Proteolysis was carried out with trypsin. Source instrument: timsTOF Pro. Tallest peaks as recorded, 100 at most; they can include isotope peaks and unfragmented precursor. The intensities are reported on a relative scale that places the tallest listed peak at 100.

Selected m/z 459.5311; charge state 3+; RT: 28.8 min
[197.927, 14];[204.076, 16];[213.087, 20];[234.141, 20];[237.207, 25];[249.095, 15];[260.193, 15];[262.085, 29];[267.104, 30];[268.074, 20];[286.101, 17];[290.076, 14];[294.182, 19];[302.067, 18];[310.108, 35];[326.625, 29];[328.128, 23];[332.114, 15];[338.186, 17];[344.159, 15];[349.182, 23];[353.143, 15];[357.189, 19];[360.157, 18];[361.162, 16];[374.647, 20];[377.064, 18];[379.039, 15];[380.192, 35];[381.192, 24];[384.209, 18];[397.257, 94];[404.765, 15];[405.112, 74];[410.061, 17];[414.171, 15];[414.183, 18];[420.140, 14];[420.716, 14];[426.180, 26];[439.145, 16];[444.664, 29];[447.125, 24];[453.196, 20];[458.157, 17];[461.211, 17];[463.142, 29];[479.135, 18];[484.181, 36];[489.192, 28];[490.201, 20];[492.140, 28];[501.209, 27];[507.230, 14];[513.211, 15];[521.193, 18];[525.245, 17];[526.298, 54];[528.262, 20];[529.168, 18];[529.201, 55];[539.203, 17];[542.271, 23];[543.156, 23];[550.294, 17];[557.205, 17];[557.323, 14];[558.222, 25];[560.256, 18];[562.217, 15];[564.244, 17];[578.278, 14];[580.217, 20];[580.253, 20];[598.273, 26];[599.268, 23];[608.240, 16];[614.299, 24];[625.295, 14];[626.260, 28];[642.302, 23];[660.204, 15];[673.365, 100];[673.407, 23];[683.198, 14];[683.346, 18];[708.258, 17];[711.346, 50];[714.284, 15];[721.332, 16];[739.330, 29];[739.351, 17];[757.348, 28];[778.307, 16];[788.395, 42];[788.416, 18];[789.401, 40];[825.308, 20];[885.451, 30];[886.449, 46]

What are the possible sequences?
* SC(+57.02)EDPDFEHLK (99%)

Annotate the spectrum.
y2 at 260.193, y3 at 397.257, b4 at 492.140, y4 at 526.298, y5 at 673.365, y6 at 788.395, y6 13C at 789.401, y7 at 885.451

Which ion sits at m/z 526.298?
Ion: y4. m/z: 526.298. Corresponds to the last 4 residues (EHLK), charge 1+.

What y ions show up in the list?
y2, y3, y4, y5, y6 and y7.

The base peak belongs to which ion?
m/z 673.365 is y5: the last 5 residues (FEHLK), charge 1+.